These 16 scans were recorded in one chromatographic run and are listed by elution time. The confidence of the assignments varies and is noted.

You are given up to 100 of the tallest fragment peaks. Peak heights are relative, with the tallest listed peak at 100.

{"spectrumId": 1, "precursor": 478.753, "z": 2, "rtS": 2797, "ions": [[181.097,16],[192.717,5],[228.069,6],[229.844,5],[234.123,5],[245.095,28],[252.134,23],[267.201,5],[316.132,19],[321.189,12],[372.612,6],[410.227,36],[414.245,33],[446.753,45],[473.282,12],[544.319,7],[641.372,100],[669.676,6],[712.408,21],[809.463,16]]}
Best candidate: M[Oxidation]PAPALGQR
Reliability: secure
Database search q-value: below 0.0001
Organism: Chlorobaculum tepidum
Neutral mass: 955.491 Da
Fragment annotation: 181.097 [b2-CH4SO]; 245.095 [b2]; 252.134 [b3-CH4SO]; 316.132 [b3]; 321.189 [y6 2+]; 446.753 [p-CH4SO 2+]; 473.282 [y4]; 544.319 [y5]; 641.372 [y6]; 712.408 [y7]; 809.463 [y8]

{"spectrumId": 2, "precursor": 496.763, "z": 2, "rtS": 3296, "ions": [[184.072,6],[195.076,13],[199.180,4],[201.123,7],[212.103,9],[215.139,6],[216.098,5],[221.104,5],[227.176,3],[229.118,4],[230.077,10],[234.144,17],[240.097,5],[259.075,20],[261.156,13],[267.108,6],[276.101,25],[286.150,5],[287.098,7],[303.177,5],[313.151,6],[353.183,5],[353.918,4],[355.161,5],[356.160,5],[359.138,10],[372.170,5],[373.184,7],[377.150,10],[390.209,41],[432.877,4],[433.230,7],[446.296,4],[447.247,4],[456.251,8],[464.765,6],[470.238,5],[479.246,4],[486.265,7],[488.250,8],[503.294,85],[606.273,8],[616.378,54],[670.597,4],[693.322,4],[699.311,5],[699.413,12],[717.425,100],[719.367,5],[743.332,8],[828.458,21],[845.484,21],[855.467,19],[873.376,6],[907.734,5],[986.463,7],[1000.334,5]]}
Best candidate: M[Oxidation]QTILSQR
Reliability: secure
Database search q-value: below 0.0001
Organism: Chlorobaculum tepidum
Neutral mass: 991.511 Da
Fragment annotation: 199.180 [internal IL-CO]; 201.123 [internal LS]; 212.103 [b2-CH4SO]; 215.139 [internal TI]; 216.098 [internal SQ]; 227.176 [internal IL]; 259.075 [b2-NH3]; 276.101 [b2]; 286.150 [y2-NH3]; 303.177 [y2]; 313.151 [b3-CH4SO]; 359.138 [b3-H2O]; 373.184 [y3-NH3]; 377.150 [b3]; 390.209 [y3]; 464.765 [p-CH4SO 2+]; 486.265 [y4-NH3]; 488.250 [p-NH3 2+]; 503.294 [y4]; 616.378 [y5]; 699.413 [y6-H2O]; 717.425 [y6]; 828.458 [y7-NH3]; 845.484 [y7]

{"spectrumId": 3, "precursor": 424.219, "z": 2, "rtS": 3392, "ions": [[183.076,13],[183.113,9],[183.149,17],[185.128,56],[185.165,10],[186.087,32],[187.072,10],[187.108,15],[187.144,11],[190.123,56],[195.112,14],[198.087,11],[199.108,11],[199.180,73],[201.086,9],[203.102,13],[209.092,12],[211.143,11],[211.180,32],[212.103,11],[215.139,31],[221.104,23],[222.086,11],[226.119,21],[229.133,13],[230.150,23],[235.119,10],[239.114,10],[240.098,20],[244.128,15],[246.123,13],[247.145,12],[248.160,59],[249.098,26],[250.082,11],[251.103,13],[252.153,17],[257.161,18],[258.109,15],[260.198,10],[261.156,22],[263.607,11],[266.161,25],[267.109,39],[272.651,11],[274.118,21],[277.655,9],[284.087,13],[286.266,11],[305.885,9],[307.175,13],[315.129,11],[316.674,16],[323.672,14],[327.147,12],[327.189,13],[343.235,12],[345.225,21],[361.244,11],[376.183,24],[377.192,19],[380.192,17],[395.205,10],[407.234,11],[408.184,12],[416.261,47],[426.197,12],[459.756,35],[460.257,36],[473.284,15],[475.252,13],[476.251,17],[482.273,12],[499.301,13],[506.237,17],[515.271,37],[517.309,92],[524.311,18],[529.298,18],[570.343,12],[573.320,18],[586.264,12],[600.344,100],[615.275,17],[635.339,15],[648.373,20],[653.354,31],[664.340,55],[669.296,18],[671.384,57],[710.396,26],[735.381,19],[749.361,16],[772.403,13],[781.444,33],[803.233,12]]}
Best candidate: VSWVDNK
Reliability: probable
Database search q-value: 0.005
Organism: Chlorobaculum tepidum
Neutral mass: 846.423 Da
Fragment annotation: 187.108 [b2]; 244.128 [y2-NH3]; 261.156 [y2]; 376.183 [y3]; 475.252 [y4]
Probable co-eluting peptide: LAM[Oxidation]TAAVR (2+, m/z 424.74): 185.128 [b2]; 345.225 [y3]; 416.261 [y4]; 517.309 [y5]; 664.340 [y6]; 735.381 [y7]

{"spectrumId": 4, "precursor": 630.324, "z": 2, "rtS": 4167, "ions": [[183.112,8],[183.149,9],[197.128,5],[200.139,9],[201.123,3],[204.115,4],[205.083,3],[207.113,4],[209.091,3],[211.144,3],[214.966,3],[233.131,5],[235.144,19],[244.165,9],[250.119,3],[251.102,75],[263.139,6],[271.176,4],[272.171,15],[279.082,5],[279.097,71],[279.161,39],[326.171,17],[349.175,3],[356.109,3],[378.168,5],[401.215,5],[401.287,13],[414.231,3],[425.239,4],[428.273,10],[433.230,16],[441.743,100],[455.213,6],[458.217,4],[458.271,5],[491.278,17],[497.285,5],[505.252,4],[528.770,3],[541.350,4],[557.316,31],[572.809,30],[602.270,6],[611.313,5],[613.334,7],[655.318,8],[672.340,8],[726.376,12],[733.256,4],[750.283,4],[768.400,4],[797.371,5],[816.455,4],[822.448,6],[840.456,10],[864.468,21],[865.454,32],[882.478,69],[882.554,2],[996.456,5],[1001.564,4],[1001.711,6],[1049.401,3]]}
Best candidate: DYVPIDERPR
Reliability: secure
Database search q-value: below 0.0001
Organism: Chlorobaculum tepidum
Neutral mass: 1258.633 Da
Fragment annotation: 183.149 [internal PI-CO]; 197.128 [internal VP]; 211.144 [internal PI]; 235.144 [internal YV-CO]; 251.102 [a2]; 263.139 [internal YV]; 272.171 [y2]; 279.097 [b2]; 326.171 [internal PID]; 378.168 [b3]; 425.239 [internal VPID]; 428.273 [y3]; 433.230 [y7-NH3 2+]; 441.743 [y7 2+]; 455.213 [internal PIDE]; 491.278 [y8 2+]; 557.316 [y4]; 572.809 [y9 2+]; 611.313 [internal PIDER]; 655.318 [y5-NH3]; 672.340 [y5]; 768.400 [y6-NH3]; 864.468 [y7-H2O]; 865.454 [y7-NH3]; 882.478 [y7]

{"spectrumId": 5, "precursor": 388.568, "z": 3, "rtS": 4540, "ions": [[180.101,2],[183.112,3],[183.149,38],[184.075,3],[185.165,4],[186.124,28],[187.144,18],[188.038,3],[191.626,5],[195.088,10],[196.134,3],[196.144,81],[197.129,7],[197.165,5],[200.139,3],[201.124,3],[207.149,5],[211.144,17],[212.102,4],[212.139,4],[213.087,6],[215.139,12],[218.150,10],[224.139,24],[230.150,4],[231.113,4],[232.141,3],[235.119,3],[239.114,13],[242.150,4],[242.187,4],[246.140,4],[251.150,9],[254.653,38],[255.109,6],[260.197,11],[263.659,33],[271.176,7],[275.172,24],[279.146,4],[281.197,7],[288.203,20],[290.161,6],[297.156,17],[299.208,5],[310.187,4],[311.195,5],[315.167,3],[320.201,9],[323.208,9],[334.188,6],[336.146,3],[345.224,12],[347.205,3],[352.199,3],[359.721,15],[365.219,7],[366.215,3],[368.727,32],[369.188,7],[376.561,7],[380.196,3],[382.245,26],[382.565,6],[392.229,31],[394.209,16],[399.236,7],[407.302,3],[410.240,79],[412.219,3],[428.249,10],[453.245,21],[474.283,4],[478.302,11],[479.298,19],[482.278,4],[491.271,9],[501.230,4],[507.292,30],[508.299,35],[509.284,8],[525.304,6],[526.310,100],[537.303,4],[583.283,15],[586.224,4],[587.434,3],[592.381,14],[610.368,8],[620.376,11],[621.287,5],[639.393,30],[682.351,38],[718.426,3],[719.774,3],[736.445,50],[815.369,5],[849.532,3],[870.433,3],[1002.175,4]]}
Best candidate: EGKIPLHTLR
Reliability: secure
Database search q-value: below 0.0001
Organism: Chlorobaculum tepidum
Neutral mass: 1162.682 Da
Fragment annotation: 183.149 [internal IP-CO]; 186.124 [y3-H2O 2+]; 187.144 [internal TL-CO]; 197.129 [internal TL-H2O]; 211.144 [internal IP]; 215.139 [internal TL]; 239.114 [internal HT]; 242.187 [internal KI]; 251.150 [internal LH]; 254.653 [y4-H2O 2+]; 263.659 [y4 2+]; 271.176 [y2-NH3]; 288.203 [y2]; 297.156 [b3-H2O]; 299.208 [internal GKI]; 311.195 [y5-H2O 2+]; 315.167 [b3]; 320.201 [y5 2+]; 334.188 [internal LHT-H2O]; 352.199 [internal LHT]; 359.721 [y6-H2O 2+]; 368.727 [y6 2+]; 382.565 [p-H2O 3+]; 410.240 [b4-H2O]; 428.249 [b4]; 507.292 [b5-H2O]; 508.299 [y4-H2O]; 509.284 [y4-NH3]; 525.304 [b5]; 526.310 [y4]; 620.376 [b6-H2O]; 639.393 [y5]; 736.445 [y6]; 849.532 [y7]

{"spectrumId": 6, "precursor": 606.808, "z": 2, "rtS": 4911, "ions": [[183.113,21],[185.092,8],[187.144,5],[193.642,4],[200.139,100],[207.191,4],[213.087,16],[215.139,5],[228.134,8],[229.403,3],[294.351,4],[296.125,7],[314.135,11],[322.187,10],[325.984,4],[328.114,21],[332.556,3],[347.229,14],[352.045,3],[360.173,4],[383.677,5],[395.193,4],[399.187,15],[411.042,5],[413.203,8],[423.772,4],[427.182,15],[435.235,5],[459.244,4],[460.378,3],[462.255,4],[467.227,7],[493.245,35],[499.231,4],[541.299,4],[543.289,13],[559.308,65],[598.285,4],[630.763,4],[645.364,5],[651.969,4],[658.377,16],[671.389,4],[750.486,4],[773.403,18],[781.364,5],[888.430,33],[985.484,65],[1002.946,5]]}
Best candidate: NLPDDVPDTVK
Reliability: secure
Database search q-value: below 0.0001
Organism: Chlorobaculum tepidum
Neutral mass: 1211.601 Da
Fragment annotation: 185.092 [internal PD-CO]; 200.139 [a2]; 213.087 [internal PD]; 228.134 [b2]; 296.125 [internal PDT-H2O]; 314.135 [internal PDT]; 328.114 [internal PDD]; 347.229 [y3]; 413.203 [internal VPDT]; 427.182 [internal PDDV]; 462.255 [y4]; 493.245 [y9 2+]; 541.299 [y5-H2O]; 559.308 [y5]; 658.377 [y6]; 773.403 [y7]; 888.430 [y8]; 985.484 [y9]

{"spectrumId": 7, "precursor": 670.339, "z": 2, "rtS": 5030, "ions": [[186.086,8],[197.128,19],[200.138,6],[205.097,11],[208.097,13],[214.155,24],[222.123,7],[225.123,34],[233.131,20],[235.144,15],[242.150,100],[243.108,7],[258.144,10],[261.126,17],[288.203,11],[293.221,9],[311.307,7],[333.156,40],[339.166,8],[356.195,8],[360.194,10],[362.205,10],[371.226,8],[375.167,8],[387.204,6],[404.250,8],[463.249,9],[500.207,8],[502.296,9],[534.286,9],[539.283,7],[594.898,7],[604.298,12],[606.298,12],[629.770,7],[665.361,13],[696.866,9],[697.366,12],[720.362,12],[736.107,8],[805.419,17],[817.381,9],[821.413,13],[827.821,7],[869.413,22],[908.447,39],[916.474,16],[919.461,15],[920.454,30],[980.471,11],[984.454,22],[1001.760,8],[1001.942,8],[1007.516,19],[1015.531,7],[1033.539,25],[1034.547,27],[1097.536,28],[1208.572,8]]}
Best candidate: FGQVSTWATSQK
Reliability: secure
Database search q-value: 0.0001
Organism: Chlorobaculum tepidum
Neutral mass: 1338.663 Da
Fragment annotation: 205.097 [b2]; 258.144 [y2-NH3]; 333.156 [b3]; 362.205 [y3]; 463.249 [y4]; 534.286 [y5]; 720.362 [y6]; 821.413 [y7]; 908.447 [y8]; 1007.516 [y9]

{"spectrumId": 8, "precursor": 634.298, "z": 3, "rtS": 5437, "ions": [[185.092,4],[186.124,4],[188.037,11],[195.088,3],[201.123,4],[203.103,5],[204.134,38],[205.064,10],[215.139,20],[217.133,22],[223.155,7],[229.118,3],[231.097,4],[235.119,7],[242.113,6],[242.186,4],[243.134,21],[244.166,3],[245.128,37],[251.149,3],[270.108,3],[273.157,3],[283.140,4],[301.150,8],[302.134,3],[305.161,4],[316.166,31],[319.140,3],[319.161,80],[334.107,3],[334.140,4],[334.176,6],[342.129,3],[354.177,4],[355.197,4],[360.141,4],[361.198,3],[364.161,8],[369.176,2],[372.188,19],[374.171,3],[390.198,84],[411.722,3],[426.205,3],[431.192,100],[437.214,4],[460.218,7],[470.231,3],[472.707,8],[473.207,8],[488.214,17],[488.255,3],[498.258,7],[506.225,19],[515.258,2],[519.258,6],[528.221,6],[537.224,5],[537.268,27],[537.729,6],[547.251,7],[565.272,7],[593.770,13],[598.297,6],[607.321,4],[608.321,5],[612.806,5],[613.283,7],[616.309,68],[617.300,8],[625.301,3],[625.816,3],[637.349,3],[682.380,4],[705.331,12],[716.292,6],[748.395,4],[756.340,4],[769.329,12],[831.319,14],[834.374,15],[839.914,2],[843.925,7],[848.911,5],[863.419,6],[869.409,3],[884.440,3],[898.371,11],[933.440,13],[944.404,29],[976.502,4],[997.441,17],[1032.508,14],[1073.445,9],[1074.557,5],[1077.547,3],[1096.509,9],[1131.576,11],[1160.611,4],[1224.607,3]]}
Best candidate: GM[Oxidation]ETELKVVEGM[Oxidation]QFDR
Reliability: probable
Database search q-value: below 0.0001
Organism: Chlorobaculum tepidum
Neutral mass: 1899.872 Da
Fragment annotation: 205.064 [b2]; 270.108 [b3-CH4SO]; 283.140 [y4 2+]; 334.107 [b3]; 437.214 [y3]; 565.272 [y4]; 612.806 [y10 2+]; 613.283 [b6-CH4SO]; 705.331 [y6-CH4SO]; 769.329 [y6]; 834.374 [y7-CH4SO]; 839.914 [y14-H2O 2+]; 848.911 [y14 2+]; 898.371 [y7]; 933.440 [y8-CH4SO]; 997.441 [y8]; 1032.508 [y9-CH4SO]; 1096.509 [y9]; 1160.611 [y10-CH4SO]; 1224.607 [y10]

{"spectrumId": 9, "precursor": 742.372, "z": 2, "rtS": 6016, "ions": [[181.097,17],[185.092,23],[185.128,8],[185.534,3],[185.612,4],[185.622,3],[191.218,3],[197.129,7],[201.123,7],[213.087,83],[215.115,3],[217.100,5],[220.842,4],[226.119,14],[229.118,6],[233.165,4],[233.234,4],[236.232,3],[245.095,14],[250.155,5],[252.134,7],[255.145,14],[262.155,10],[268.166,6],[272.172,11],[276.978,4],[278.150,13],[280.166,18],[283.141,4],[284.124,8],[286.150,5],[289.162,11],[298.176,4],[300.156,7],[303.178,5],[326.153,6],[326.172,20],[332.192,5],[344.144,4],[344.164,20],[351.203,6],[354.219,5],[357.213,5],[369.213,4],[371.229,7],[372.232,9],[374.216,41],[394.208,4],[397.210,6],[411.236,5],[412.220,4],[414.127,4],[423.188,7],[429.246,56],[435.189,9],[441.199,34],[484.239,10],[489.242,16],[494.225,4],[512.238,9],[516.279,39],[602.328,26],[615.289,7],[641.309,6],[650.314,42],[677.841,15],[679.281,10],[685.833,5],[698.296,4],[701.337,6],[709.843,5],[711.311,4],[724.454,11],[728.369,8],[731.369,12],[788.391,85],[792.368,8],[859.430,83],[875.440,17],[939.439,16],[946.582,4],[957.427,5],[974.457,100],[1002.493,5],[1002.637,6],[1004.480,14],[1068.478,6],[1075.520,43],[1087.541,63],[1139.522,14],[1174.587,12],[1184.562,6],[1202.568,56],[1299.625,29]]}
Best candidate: IAPDLDAGELDAAGR
Reliability: secure
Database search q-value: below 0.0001
Organism: Chlorobaculum tepidum
Neutral mass: 1482.729 Da
Fragment annotation: 185.092 [internal PD-CO]; 185.128 [b2]; 201.123 [internal DL-CO]; 213.087 [internal PD]; 215.115 [y2-NH3]; 229.118 [internal DL]; 284.124 [internal APD]; 286.150 [y3-NH3]; 300.156 [internal LDA]; 303.178 [y3]; 326.172 [internal PDL]; 344.144 [internal DLD]; 369.213 [a4]; 374.216 [y4]; 397.210 [b4]; 441.199 [internal PDLD]; 489.242 [y5]; 512.238 [internal PDLDA]; 602.328 [y6]; 641.309 [y13-H2O 2+]; 650.314 [y13 2+]; 685.833 [y14 2+]; 731.369 [y7]; 788.391 [y8]; 859.430 [y9]; 957.427 [y10-NH3]; 974.457 [y10]; 1087.541 [y11]; 1184.562 [y12-H2O]; 1202.568 [y12]; 1299.625 [y13]
Probable co-eluting peptide: M[Oxidation]PVAEFLNM[Oxidation]ENR (2+, m/z 741.84): 245.095 [b2]; 289.162 [y2]; 344.164 [b3]; 679.281 [y5]; 792.368 [y6]; 939.439 [y7]; 1068.478 [y8]; 1139.522 [y9]

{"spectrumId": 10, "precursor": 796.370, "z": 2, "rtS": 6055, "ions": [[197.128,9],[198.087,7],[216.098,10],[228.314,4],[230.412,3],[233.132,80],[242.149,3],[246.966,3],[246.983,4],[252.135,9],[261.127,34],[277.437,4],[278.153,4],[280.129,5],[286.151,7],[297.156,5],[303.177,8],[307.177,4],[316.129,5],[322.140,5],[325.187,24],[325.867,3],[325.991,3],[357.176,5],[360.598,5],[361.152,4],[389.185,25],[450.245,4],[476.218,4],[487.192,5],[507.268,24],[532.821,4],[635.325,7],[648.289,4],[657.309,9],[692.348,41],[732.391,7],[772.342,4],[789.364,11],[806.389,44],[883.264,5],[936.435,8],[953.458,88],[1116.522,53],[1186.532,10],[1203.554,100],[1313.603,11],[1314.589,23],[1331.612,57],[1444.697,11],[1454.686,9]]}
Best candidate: M[Oxidation]LQSYFNGQGFQR
Reliability: secure
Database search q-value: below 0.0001
Organism: Chlorobaculum tepidum
Neutral mass: 1590.725 Da
Fragment annotation: 197.128 [b2-CH4SO]; 198.087 [internal QS-H2O]; 216.098 [internal QS]; 233.132 [a2]; 242.149 [internal LQ]; 261.127 [b2]; 286.151 [y2-NH3]; 303.177 [y2]; 325.187 [b3-CH4SO]; 389.185 [b3]; 450.245 [y3]; 476.218 [b4]; 507.268 [y4]; 635.325 [y5]; 657.309 [y11-H2O 2+]; 692.348 [y6]; 789.364 [y7-NH3]; 806.389 [y7]; 936.435 [y8-NH3]; 953.458 [y8]; 1116.522 [y9]; 1186.532 [y10-NH3]; 1203.554 [y10]; 1313.603 [y11-H2O]; 1314.589 [y11-NH3]; 1331.612 [y11]; 1444.697 [y12]

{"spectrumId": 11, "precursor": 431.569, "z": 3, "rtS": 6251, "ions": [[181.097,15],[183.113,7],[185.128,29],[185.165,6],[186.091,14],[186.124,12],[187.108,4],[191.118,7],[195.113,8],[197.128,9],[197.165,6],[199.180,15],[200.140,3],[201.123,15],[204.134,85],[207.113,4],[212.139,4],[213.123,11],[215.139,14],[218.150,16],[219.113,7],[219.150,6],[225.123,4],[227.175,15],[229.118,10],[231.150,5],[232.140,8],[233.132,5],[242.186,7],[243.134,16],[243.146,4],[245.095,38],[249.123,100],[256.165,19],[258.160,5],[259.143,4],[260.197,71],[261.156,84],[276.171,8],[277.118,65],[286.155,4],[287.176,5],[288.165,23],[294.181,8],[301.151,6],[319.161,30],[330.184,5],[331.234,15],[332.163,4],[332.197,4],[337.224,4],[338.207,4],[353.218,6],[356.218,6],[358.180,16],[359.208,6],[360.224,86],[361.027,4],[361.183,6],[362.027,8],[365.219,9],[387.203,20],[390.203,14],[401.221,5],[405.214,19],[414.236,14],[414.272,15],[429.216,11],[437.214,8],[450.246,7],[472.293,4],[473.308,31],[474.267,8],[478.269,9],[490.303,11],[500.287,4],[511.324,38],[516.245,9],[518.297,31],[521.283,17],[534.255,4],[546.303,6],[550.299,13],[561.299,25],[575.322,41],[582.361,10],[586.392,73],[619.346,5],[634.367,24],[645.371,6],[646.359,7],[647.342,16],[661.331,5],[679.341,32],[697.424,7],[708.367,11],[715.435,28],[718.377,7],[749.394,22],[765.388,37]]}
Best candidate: KFEIEAPM[Oxidation]IAK
Reliability: probable
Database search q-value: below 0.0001
Organism: Chlorobaculum tepidum
Neutral mass: 1291.685 Da
Fragment annotation: 200.140 [y2-H2O]; 201.123 [y2-NH3]; 218.150 [y2]; 256.165 [y5-CH4SO 2+]; 258.160 [b2-H2O]; 259.143 [b2-NH3]; 276.171 [b2]; 288.165 [y5 2+]; 331.234 [y3]; 387.203 [b3-H2O]; 405.214 [b3]; 414.272 [y4-CH4SO]; 478.269 [y4]; 490.303 [a4]; 500.287 [b4-H2O]; 511.324 [y5-CH4SO]; 518.297 [b4]; 575.322 [y5]; 582.361 [y6-CH4SO]; 619.346 [a5]; 646.359 [y6]; 647.342 [b5]; 718.377 [b6]
Probable co-eluting peptide: FELIVGGK (2+, m/z 431.76): 204.134 [y2]; 261.156 [y3]; 277.118 [b2]; 360.224 [y4]; 390.203 [b3]; 473.308 [y5]; 586.392 [y6]; 715.435 [y7]

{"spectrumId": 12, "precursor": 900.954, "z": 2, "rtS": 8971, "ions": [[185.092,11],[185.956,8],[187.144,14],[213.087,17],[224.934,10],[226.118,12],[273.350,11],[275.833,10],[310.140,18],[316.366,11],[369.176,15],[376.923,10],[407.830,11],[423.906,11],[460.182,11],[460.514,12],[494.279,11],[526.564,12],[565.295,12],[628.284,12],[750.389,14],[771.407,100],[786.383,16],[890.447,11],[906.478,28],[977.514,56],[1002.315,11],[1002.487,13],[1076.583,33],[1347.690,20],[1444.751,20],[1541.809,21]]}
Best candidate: MQPPDGVVAGVVNAFGSR
Reliability: probable
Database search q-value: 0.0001
Organism: Chlorobaculum tepidum
Neutral mass: 1799.893 Da
Fragment annotation: 185.092 [internal PD-CO]; 213.087 [internal PD]; 226.118 [internal QP]; 310.140 [internal PPD]; 369.176 [internal PDGV]; 565.295 [internal PPDGVV]; 750.389 [y7]; 771.407 [y16 2+]; 906.478 [y9]; 977.514 [y10]; 1076.583 [y11]; 1347.690 [y14]; 1444.751 [y15]; 1541.809 [y16]

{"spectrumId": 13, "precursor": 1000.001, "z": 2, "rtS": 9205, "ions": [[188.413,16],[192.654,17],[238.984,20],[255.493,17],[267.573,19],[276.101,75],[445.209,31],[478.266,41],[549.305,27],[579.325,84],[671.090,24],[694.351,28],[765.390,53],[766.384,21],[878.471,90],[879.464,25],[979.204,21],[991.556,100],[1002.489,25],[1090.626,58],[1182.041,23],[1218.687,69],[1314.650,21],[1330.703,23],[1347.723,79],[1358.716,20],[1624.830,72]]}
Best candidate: AGM[Oxidation]VNYEQVILADIQYR
Reliability: secure
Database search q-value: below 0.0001
Organism: Chlorobaculum tepidum
Neutral mass: 1997.987 Da
Fragment annotation: 276.101 [b3]; 579.325 [y4]; 694.351 [y5]; 765.390 [y6]; 878.471 [y7]; 991.556 [y8]; 1090.626 [y9]; 1218.687 [y10]; 1330.703 [y11-NH3]; 1347.723 [y11]; 1624.830 [y13]

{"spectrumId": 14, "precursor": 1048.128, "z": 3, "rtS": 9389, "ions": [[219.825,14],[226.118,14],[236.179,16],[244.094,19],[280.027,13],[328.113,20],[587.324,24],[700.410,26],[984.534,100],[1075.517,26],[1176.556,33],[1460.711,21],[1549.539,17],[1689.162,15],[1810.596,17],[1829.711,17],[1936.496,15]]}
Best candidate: YDEISEEM[Oxidation]MPDDVLQQQMEDLGQQVR
Reliability: outside chance
Not ruled out: YDEISEEMM[Oxidation]PDDVLQQQMEDLGQQVR - outside chance
Neutral mass: 3141.362 Da
Fragment annotation, assuming the first: 587.324 [y5]; 700.410 [y6]; 1075.517 [y9]

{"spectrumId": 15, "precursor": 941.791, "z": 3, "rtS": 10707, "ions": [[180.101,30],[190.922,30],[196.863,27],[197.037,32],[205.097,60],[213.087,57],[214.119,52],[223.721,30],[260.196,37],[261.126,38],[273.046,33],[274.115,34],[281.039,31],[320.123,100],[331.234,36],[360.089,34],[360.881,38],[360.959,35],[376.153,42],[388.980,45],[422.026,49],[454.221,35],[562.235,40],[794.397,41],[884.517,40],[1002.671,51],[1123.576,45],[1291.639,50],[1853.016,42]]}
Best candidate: GFDLM[Oxidation]VNVFGADHIDEYPDVLEALK
Reliability: probable
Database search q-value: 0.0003
Organism: Chlorobaculum tepidum
Neutral mass: 2822.351 Da
Fragment annotation: 205.097 [b2]; 260.196 [y2]; 320.123 [b3]; 331.234 [y3]; 376.153 [internal DLM[Oxidation]]; 562.235 [b5-H2O]; 1291.639 [y11]

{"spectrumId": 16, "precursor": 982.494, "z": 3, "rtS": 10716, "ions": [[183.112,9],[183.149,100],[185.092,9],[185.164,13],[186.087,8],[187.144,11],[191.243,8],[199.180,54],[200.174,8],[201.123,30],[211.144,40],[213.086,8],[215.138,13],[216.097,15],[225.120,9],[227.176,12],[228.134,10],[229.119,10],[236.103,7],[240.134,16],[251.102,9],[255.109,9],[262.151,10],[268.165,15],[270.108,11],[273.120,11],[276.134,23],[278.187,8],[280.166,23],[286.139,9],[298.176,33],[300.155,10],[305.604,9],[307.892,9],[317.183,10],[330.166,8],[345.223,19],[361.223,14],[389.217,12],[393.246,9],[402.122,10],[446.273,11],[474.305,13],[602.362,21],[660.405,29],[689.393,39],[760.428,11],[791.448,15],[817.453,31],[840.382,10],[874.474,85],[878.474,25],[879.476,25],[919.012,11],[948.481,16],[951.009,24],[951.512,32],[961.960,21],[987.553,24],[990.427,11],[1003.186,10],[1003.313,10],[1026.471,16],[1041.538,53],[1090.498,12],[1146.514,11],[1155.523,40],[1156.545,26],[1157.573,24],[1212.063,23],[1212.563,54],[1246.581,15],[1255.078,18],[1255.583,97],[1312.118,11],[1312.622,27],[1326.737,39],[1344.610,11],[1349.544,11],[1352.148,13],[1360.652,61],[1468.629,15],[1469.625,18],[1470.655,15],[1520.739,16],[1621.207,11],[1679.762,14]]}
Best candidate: ILPISIEEEMRDSYLDYSMSVIVSR
Reliability: probable
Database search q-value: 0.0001
Organism: Chlorobaculum tepidum
Neutral mass: 2944.460 Da
Fragment annotation: 199.180 [a2]; 227.176 [b2]; 262.151 [y2]; 278.187 [y5-H2O 2+]; 361.223 [y3]; 474.305 [y4]; 660.405 [y6]; 791.448 [y7]; 878.474 [y8]; 879.476 [y8 M+1]; 1041.538 [y9]; 1090.498 [y18 2+]; 1146.514 [y19-NH3 2+]; 1156.545 [y10]; 1246.581 [y21-NH3 2+]; 1255.078 [y21 2+]

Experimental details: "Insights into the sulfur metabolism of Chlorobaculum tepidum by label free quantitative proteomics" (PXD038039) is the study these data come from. Sample source (organism): Chlorobaculum tepidum TLS. The sample: material: whole cell lysate; time: 20 hours post incubation. The proteins underwent trypsin digestion. MS2 fragmentation method: HCD.